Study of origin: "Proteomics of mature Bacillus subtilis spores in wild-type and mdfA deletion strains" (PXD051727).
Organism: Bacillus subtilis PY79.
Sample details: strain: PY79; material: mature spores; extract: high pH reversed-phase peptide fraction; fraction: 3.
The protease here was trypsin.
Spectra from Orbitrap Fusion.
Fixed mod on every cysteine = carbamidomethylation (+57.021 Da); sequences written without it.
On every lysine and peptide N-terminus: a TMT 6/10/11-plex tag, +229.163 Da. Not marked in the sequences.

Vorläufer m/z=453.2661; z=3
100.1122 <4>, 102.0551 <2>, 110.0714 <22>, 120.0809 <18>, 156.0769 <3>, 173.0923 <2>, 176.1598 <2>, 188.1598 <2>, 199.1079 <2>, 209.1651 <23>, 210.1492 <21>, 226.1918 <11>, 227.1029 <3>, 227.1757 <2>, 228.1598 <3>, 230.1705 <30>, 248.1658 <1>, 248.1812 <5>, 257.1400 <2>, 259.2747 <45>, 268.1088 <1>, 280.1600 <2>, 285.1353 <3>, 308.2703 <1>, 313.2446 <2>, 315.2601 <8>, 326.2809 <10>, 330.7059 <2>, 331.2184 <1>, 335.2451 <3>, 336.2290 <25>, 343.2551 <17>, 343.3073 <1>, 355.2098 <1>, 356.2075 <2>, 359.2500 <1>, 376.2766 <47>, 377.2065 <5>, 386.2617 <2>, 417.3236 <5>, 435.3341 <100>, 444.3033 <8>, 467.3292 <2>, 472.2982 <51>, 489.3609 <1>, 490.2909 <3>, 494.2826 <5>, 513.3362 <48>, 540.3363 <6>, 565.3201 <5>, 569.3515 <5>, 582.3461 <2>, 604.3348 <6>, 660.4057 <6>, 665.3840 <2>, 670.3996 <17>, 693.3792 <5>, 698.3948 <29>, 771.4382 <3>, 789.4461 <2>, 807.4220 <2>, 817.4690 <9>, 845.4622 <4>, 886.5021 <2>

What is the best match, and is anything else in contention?
* IEPEFHK (confident)

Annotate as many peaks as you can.
472.30 → b2
513.34 → y2
376.28 → y1
230.17 → cleaved tag
698.39 → b4
110.07 → imm(H)
120.08 → imm(F)
670.40 → a4
343.26 → b1
817.47 → a5
315.26 → a1
444.30 → a2
660.41 → y3
569.35 → b3
845.46 → b5
227.10 → internal EP
285.14 → internal FH
771.44 → y4-H2O
102.06 → imm(E)
886.50 → y5
789.45 → y4
330.71 → y3++
199.11 → internal EP-CO
257.14 → internal FH-CO
359.25 → y1-NH3

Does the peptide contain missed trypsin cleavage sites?
Zero missed sites.